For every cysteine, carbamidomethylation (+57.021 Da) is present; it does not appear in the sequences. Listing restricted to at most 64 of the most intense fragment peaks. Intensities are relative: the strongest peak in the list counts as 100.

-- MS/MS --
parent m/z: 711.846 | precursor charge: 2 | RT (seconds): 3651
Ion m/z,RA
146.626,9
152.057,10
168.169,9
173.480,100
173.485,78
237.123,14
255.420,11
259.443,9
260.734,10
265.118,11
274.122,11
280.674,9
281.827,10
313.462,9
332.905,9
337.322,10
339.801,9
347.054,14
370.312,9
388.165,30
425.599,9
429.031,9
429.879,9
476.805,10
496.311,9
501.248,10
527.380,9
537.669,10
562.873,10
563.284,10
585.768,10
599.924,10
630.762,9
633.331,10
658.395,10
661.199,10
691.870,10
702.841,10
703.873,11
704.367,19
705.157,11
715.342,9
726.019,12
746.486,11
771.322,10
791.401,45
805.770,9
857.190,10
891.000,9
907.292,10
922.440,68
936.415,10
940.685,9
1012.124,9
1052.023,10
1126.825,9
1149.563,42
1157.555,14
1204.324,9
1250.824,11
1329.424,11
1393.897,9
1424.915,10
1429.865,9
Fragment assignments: 633.331 is y6; 704.367 is y7 +A; 791.401 is y8 +S; 922.440 is y9 +M; 1149.563 is y11 +NI; 274.122 is b2 +LC; 388.165 is b3 +N; 501.248 is b4 +I; 702.841 is p-H2O(2+)
Best candidate: LCNIMSASSANVR
Confidence: secure, 99%
PTMs: only the fixed ones
Intensity explained: 26%
Cleavages seen: 6 of 12
Protein match: Uncharacterized protein (CHLRE_03g206550v5, A8IX81)
Position in protein: 277-289
Order not fixed by the main ion series: L1-C2, S8-R13

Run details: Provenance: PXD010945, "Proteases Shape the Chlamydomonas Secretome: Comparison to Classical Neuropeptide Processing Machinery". The sample comes from Chlamydomonas reinhardtii. Experimental condition: material: soluble secretome of mating gametes; extract: SDS-PAGE gel slice, tryptic digest. Protease: trypsin. Instrument: Orbitrap Fusion (fragmentation by HCD).